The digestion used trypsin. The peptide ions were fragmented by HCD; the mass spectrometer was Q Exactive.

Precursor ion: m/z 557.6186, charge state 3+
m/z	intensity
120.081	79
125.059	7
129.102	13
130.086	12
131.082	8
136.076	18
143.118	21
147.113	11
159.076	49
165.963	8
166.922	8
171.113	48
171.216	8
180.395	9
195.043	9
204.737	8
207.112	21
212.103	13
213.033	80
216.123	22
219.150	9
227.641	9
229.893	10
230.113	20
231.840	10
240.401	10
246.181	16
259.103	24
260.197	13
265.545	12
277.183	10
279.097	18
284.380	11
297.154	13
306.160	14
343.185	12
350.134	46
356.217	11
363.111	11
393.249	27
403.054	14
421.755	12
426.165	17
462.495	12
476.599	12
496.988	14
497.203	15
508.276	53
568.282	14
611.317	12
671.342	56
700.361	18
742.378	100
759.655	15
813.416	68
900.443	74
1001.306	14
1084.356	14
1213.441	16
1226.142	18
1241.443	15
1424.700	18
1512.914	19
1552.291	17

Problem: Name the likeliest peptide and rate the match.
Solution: VASGNISAASAAYDFVK
Match probability: 0.99

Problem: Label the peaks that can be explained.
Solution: 120.081 = imm F; 129.102 = y1-H2O; 130.086 = y1-NH3; 131.082 = internal AS-CO; 136.076 = imm Y; 143.118 = a2; 147.113 = y1; 159.076 = internal AS; 171.113 = b2; 212.103 = internal SAA-H2O; 230.113 = internal SAA; 246.181 = y2; 259.103 = internal SGN; 279.097 = internal YD; 297.154 = b4-H2O; 350.134 = internal AYD; 393.249 = y3; 426.165 = internal YDF; 497.203 = internal AYDF; 508.276 = y4; 611.317 = b7-H2O; 671.342 = y5; 700.361 = b8; 742.378 = y6; 813.416 = y7; 900.443 = y8

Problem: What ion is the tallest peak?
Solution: That peak, m/z 742.378, is y6: the last 6 residues (AYDFVK), charge 1+.

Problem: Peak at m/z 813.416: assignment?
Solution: It is y7 at m/z 813.416: the last 7 residues (AAYDFVK), charge 1+.

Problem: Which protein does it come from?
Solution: 2-oxoacid:acceptor oxidoreductase (THSYN_07075, A0A2K8UGK3), residues 168 to 184.

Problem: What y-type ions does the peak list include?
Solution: y1, y2, y3, y4, y5, y6, y7 and y8.